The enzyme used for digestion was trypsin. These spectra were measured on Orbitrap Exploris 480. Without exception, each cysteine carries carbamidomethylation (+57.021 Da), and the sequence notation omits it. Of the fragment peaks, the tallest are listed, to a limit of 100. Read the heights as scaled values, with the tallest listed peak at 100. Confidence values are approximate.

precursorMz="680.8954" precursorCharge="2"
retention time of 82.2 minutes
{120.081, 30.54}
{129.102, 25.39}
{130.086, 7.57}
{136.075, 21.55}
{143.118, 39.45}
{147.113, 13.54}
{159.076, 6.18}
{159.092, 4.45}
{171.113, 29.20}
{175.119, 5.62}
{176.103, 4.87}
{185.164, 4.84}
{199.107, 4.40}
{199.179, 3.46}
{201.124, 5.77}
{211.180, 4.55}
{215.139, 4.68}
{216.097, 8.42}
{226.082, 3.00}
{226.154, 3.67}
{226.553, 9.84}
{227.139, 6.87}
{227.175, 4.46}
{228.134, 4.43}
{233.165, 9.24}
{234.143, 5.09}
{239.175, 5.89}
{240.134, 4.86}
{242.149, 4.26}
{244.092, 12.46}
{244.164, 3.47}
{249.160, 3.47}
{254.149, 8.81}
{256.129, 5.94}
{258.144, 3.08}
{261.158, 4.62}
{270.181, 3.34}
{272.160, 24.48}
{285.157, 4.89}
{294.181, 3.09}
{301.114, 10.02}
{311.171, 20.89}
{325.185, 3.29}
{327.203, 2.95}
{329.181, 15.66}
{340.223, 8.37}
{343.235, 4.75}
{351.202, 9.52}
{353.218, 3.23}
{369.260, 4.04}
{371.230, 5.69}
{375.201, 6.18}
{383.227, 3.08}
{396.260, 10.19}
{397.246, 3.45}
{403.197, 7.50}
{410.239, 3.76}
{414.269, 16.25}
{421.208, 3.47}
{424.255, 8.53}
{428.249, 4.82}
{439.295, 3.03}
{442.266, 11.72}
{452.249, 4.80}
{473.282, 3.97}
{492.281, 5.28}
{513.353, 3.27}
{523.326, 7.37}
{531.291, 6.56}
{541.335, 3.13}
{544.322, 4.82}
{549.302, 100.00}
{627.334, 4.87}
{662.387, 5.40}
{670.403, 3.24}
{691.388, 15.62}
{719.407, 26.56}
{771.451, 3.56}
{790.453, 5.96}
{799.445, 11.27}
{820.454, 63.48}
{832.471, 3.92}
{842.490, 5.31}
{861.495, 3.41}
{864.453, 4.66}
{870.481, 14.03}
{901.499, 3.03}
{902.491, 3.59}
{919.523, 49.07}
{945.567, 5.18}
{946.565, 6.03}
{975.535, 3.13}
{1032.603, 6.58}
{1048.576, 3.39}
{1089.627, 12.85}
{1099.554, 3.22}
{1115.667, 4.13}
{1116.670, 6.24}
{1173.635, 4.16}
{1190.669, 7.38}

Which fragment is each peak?
147.113 → y1
294.181 → y2
351.202 → y3
452.249 → y4
549.302 → y5
662.387 → y6
719.407 → y7
820.454 → y8
919.523 → y9
1032.603 → y10
1089.627 → y11
1190.669 → y12
171.113 → b2
272.160 → b3
329.181 → b4
442.266 → b5
541.335 → b6
129.102 → y1-H2O
130.086 → y1-NH3
531.291 → y5-H2O
902.491 → y9-NH3
254.149 → b3-H2O
311.171 → b4-H2O
424.255 → b5-H2O
523.326 → b6-H2O
143.118 → a2
244.164 → a3
414.269 → a5
159.076 → internal TG
199.107 → internal PT
201.124 → internal VT
215.139 → internal LT
240.134 → internal VTG-H2O
256.129 → internal PTG
258.144 → internal VTG
270.181 → internal GLV
371.230 → internal TGLV
403.197 → internal PTGF
120.081 → imm. F

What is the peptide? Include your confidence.
1. GLTGLVTGIPTGFK, 99%
Looks chimeric with: RLVPGFEAPTNAVFALANR (3+, m/z 681.71): y1 175.119, b3 369.260, y4 473.282, y5 544.322, b6 670.403, y6 691.388, y7 790.453, b7 799.445, y8 861.495, b8 870.481, y9 975.535, y11 1173.635